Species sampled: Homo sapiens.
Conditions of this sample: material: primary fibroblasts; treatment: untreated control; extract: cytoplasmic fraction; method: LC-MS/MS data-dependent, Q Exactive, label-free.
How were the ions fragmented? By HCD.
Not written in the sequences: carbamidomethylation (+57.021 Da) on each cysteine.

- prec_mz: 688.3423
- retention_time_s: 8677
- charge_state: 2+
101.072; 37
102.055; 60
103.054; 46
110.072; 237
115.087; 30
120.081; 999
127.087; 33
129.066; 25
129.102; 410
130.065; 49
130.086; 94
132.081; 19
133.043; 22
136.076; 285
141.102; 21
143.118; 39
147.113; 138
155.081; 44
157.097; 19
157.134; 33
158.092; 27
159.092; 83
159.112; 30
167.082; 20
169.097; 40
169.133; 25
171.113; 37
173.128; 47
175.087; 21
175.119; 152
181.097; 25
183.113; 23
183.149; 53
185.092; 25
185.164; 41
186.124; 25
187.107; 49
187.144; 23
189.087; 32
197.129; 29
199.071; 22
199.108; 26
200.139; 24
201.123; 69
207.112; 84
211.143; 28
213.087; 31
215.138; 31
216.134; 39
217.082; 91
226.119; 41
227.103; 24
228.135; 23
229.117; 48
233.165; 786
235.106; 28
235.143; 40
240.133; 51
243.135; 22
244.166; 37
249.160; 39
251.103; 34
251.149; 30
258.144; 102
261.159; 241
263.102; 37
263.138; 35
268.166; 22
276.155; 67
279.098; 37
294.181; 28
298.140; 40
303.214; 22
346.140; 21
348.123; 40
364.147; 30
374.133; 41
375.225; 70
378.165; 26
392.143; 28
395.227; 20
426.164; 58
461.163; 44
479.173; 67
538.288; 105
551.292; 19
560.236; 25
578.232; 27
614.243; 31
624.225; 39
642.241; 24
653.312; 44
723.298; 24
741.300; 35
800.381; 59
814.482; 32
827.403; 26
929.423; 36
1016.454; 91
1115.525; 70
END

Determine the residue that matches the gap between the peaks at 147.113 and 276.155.
For a gap of 129.042, the match is glutamate (E), with residue mass 129.043.

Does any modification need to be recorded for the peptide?
No modification to report.

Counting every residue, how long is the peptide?
It contains 11 residues.

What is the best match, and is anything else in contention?
FIVSEFDYVEK
Certainty: secure

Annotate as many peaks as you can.
| m/z | ion |
|---|---|
| 102.06 | imm E |
| 120.08 | imm F |
| 129.10 | y1-H2O |
| 130.09 | y1-NH3 |
| 136.08 | imm Y |
| 147.11 | y1 |
| 159.11 | internal VS-CO |
| 169.10 | internal VS-H2O |
| 187.11 | internal VS |
| 189.09 | internal SE-CO |
| 199.07 | internal SE-H2O |
| 201.12 | internal VE-CO |
| 217.08 | internal SE |
| 229.12 | internal VE |
| 233.17 | a2 |
| 235.11 | internal FD-CO |
| 235.14 | internal YV-CO |
| 251.10 | internal DY-CO |
| 258.14 | y2-H2O |
| 261.16 | b2 |
| 263.10 | internal FD |
| 263.14 | internal YV |
| 276.16 | y2 |
| 279.10 | internal DY |
| 346.14 | internal SEF-H2O |
| 364.15 | internal SEF |
| 374.13 | internal EFD-H2O |
| 375.23 | y3 |
| 378.17 | internal DYV |
| 392.14 | internal EFD |
| 426.16 | internal FDY |
| 479.17 | internal SEFD |
| 538.29 | y4 |
| 653.31 | y5 |
| 800.38 | y6 |
| 929.42 | y7 |
| 1016.45 | y8 |
| 1115.53 | y9 |

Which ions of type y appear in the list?
y1, y2, y3, y4, y5, y6, y7, y8 and y9.

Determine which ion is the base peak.
You are looking at imm F at m/z 120.081, which corresponds to the immonium ion of phenylalanine.

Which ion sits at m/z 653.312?
You are looking at y5 at m/z 653.312, which corresponds to the last 5 residues (DYVEK), charge 1+.